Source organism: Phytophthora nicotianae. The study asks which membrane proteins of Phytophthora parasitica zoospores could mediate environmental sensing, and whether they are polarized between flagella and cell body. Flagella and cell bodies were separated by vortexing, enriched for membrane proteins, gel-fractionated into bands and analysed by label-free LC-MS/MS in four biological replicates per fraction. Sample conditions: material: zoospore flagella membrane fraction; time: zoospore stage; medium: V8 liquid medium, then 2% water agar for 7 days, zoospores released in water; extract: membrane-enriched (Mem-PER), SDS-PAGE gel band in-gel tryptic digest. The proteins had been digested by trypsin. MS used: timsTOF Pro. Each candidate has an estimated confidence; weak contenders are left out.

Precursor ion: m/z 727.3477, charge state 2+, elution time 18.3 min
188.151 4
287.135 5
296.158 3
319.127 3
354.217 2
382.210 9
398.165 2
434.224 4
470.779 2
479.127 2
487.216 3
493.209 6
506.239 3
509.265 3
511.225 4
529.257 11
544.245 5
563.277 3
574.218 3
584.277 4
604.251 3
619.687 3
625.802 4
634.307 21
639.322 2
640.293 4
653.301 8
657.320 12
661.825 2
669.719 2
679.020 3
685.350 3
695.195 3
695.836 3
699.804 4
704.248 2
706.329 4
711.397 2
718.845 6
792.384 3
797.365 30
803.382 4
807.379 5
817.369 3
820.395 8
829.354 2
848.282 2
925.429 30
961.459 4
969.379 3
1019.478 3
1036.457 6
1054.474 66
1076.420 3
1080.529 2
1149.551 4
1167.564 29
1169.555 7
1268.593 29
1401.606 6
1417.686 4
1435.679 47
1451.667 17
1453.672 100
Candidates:
  NATLEQYAEAESK - 0.99
Theoretical neutral mass: 1452.6733 Da
Precursor error: +5.2 ppm
Cleavages seen: 8 of 12
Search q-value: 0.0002
Measured neutral mass: 1452.681 Da
Termini: one end was not made by the enzyme
Order not shown by the fragments: N1-A2, A10-K13
Fragment assignments:
188.151 4 n/a
287.135 5 b3
296.158 3 n/a
319.127 3 n/a
354.217 2 n/a
382.210 9 b4-H2O
398.165 2 n/a
434.224 4 y4
470.779 2 n/a
479.127 2 n/a
487.216 3 n/a
493.209 6 n/a
506.239 3 n/a
509.265 3 n/a
511.225 4 n/a
529.257 11 b5
544.245 5 n/a
563.277 3 y5
574.218 3 n/a
584.277 4 y10++
604.251 3 n/a
619.687 3 n/a
625.802 4 y11-H2O++
634.307 21 y6
639.322 2 b6-H2O
640.293 4 b6-NH3
653.301 8 n/a
657.320 12 b6
661.825 2 n/a
669.719 2 n/a
679.020 3 n/a
685.350 3 n/a
695.195 3 n/a
695.836 3 n/a
699.804 4 n/a
704.248 2 n/a
706.329 4 n/a
711.397 2 n/a
718.845 6 p-NH3++
792.384 3 a7
797.365 30 y7
803.382 4 n/a
807.379 5 n/a
817.369 3 n/a
820.395 8 b7
829.354 2 n/a
848.282 2 n/a
925.429 30 y8
961.459 4 n/a
969.379 3 n/a
1019.478 3 n/a
1036.457 6 y9-H2O
1054.474 66 y9
1076.420 3 n/a
1080.529 2 n/a
1149.551 4 y10-H2O
1167.564 29 y10
1169.555 7 n/a
1268.593 29 y11
1401.606 6 n/a
1417.686 4 n/a
1435.679 47 n/a
1451.667 17 n/a
1453.672 100 p